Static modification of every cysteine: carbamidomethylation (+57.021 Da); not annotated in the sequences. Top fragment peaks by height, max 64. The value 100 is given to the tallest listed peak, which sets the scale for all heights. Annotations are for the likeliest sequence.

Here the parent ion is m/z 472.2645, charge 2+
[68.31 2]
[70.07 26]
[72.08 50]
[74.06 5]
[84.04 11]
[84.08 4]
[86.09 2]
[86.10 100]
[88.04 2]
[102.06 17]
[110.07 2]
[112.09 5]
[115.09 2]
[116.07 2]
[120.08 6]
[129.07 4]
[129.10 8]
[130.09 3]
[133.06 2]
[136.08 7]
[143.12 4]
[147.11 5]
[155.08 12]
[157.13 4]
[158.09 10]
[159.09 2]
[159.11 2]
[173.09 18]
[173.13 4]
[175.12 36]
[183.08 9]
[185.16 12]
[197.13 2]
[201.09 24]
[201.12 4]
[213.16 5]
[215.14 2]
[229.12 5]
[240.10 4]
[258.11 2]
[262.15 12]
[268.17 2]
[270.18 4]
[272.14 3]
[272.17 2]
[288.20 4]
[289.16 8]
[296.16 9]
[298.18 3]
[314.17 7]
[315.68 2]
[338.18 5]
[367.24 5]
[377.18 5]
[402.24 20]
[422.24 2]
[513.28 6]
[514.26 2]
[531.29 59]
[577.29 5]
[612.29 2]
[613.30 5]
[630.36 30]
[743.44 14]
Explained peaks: {"imm V": 72.08, "imm E-H2O": 84.04, "imm L/I": 86.10, "a1": 102.06, "imm R-NH3": 112.09, "y1-NH3": 158.09, "a2": 173.09, "y1": 175.12, "b2-H2O": 183.08, "internal LV-CO": 185.16, "b2": 201.09, "internal VE-CO": 201.12, "internal LV": 213.16, "internal VE": 229.12, "y2-NH3": 272.14, "y2": 289.16, "b3-H2O": 296.16, "b3": 314.17, "y5++": 315.68, "y3": 402.24, "y4-H2O": 513.28, "y4-NH3": 514.26, "y4": 531.29, "y5": 630.36, "y6": 743.44}
Candidate peptides: {"EALVEINR": "very high"}
Modifications: none
Theoretical neutral mass: 942.5134 Da
Precursor error: +1.1 ppm
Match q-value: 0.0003
Source protein: Keratin, type I cuticular Ha4 (KRT34, O76011)
Position in protein: 233-240
Organism: Homo sapiens
Measured neutral mass: 942.514 Da
Termini: one end was not made by the enzyme
Order not fixed by the main ion series: E1-A2

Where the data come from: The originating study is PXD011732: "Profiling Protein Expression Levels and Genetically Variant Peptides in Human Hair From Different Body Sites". The origin of the sample is Homo sapiens. The protease here was trypsin. Spectra from Q Exactive, fragmentation method HCD.